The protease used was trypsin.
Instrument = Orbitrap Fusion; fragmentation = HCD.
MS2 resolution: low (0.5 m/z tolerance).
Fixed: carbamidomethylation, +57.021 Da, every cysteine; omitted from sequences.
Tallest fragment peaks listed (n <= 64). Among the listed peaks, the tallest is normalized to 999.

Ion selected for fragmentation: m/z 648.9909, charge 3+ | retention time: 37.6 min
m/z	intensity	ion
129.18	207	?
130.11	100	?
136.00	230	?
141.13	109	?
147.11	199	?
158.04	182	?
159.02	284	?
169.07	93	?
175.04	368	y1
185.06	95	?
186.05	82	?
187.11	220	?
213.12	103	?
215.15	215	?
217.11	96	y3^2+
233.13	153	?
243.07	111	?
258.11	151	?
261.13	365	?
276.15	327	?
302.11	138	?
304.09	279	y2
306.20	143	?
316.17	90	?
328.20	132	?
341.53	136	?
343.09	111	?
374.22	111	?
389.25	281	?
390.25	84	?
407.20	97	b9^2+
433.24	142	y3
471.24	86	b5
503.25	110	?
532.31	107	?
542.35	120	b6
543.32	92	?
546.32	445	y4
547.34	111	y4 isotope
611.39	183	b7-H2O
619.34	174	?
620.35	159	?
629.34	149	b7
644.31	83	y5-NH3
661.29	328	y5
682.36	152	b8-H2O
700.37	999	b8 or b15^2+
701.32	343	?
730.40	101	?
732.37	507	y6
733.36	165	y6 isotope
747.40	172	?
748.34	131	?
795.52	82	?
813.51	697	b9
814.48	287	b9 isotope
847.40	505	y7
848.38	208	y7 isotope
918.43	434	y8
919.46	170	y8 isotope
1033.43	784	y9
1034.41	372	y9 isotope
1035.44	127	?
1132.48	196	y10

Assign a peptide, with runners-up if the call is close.
KAEAAASALVDADADLEER
ID confidence: confident
Alternative assignments: nothing close